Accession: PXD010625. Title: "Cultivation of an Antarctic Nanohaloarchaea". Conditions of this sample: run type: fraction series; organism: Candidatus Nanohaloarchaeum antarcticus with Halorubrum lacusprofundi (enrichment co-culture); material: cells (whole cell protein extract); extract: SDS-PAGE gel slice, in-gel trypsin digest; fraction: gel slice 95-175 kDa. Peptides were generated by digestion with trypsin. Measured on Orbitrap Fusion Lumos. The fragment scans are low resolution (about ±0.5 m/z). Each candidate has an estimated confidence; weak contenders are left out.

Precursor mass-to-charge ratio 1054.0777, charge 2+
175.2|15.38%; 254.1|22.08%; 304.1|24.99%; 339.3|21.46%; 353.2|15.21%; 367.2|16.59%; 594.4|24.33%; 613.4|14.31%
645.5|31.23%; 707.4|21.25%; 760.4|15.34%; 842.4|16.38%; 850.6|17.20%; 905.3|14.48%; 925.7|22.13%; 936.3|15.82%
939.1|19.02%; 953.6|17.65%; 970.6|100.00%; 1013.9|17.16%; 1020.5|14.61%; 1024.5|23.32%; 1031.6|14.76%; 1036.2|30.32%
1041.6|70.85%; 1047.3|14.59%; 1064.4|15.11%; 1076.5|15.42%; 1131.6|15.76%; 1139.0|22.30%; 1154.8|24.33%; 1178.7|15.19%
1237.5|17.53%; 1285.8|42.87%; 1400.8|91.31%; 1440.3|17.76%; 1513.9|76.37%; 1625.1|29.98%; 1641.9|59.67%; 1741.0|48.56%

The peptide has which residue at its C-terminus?
Arginine, i.e. R.

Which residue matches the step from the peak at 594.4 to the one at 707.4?
The spacing of 113.0 matches leucine or isoleucine (L/I), whose residue mass is 113.1.

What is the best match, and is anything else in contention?
LPGVVQLDMLAPLDLLDER
Confidence: 99%

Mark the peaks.
- y1, 175.2
- y2, 304.1
- a4, 339.3
- b4, 367.2
- b6, 594.4
- y5, 645.5
- b7, 707.4
- y6, 760.4
- b9, 953.6
- y8, 970.6
- y9-NH3, 1024.5
- y9, 1041.6
- y10, 1154.8
- y11, 1285.8
- y12, 1400.8
- y13, 1513.9
- y14, 1641.9
- y15, 1741.0

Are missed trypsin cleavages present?
No missed sites.